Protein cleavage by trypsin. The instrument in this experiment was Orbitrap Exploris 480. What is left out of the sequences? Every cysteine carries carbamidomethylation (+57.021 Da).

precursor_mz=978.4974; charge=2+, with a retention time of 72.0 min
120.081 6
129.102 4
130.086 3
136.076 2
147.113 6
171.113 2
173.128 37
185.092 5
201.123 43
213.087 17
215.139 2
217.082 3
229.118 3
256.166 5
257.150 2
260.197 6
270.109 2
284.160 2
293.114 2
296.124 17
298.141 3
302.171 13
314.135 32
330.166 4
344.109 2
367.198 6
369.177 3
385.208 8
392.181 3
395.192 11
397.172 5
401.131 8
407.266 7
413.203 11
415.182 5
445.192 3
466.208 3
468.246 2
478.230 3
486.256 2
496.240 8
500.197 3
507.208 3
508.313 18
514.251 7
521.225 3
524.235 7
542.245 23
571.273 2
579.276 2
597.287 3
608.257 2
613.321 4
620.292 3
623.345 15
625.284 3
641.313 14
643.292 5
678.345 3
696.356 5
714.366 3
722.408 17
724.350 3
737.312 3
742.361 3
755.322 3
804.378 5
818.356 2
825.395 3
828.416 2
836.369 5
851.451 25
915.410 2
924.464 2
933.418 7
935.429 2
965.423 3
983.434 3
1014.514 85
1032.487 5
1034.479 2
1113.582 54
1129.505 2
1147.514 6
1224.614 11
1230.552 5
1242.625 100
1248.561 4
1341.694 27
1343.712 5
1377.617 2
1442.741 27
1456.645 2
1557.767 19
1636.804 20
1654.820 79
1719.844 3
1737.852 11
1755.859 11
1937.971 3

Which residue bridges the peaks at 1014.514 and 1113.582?
They sit 99.068 apart, and that matches valine (V) (residue mass 99.068).

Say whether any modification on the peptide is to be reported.
No modifications to list.

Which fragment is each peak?
120.081: Imm-F, 129.102: y1-H2O+, 130.086: y1-NH3+, 136.076: Imm-Y, 147.113: y1+, 173.128: a2+, 185.092: PD-CO internal, 201.123: b2+, 213.087: PD internal, 215.139: LT internal, 217.082: DT internal, 229.118: VE internal, 260.197: y2+, 284.160: b3-H2O+, 293.114: YE internal, 296.124: TPD-H2O internal, 302.171: b3+, 314.135: TPD internal, 330.166: TVE internal, 392.181: EVY internal, 407.266: y3+, 413.203: PDTV internal, 415.182: TPDT internal, 445.192: DTVE internal, 486.256: a5+, 496.240: b5-H2O+, 507.208: YEVD internal, 508.313: y4+, 514.251: b5+, 521.225: EVYE internal, 542.245: PDTVE internal, 597.287: b6-H2O+, 623.345: y5+, 641.313: PDTVEV internal, 696.356: b7-H2O+, 714.366: b7+, 722.408: y6+, 825.395: b8-H2O+, 851.451: y7+, 924.464: b9-H2O+, 1014.514: y8+, 1113.582: y9+, 1224.614: y10-H2O+, 1242.625: y10+, 1341.694: y11+, 1442.741: y12+, 1557.767: y13+, 1636.804: y14-H2O+, 1654.820: y14+, 1737.852: y15-H2O+, 1755.859: y15+

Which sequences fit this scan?
SLTPDTVEVYEVDTFLK, 99%

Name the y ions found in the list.
y1, y2, y3, y4, y5, y6, y7, y8, y9, y10, y11, y12, y13, y14 and y15.